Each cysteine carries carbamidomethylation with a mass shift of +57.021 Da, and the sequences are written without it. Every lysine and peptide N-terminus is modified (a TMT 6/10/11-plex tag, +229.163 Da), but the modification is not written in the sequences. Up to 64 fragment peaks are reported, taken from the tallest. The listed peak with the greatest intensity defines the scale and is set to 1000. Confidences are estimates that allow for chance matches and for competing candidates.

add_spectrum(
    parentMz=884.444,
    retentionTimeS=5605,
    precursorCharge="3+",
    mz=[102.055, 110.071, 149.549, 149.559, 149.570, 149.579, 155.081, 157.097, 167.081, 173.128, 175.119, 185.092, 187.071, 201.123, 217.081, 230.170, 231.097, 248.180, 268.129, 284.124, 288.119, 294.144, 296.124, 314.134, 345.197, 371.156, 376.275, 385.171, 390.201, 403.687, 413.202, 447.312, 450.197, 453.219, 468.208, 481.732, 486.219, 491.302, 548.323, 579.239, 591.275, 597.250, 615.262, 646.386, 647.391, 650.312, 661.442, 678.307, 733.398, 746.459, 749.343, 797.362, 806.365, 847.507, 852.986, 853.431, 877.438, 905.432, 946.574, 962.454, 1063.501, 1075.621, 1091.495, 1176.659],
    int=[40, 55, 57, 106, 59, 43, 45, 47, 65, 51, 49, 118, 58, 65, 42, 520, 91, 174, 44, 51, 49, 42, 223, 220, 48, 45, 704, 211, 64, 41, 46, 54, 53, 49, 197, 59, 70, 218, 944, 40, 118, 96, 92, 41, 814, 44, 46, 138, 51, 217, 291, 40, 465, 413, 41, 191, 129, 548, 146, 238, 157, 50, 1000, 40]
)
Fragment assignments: 376.275 = y1, 491.302 = y2, 548.323 = y3, 647.391 = y4, 746.459 = y5, 847.507 = y6, 946.574 = y7, 1075.621 = y8, 1176.659 = y9, 390.201 = b1, 591.275 = b3, 678.307 = b4, 749.343 = b5, 806.365 = b6, 905.432 = b7, 962.454 = b8, 1091.495 = b9, 650.312 = a4, 877.438 = a7, 1063.501 = a9, 157.097 = internal-GV, 167.081 = internal-PS-H2O, 173.128 = internal-VT-CO, 185.092 = internal-PS, 187.071 = internal-GE, 201.123 = internal-VT, 217.081 = internal-SE, 231.097 = internal-TE, 284.124 = internal-GEP, 288.119 = internal-SEA, 296.124 = internal-EPS-H2O, 314.134 = internal-EPS, 371.156 = internal-GEPS, 385.171 = internal-PSEA, 486.219 = internal-PSEAT, 615.262 = internal-PSEATE, 102.055 = imm(E), 230.170 = tag ion
Candidates:
* CSNSAGVGEPSEATEVTVVGDK (very strong)
Modifications: only the fixed ones
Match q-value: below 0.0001
Measured neutral mass: 2650.310 Da
Order taken from the database: S2-N3, P10-A13

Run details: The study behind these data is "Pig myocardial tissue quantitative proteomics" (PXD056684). Species sampled: Sus scrofa domesticus. Conditions of this sample: strain: Large White; material: myocardial tissue. Enzymatic digestion was performed using trypsin. MS instrument: Orbitrap Fusion | fragmentation: HCD.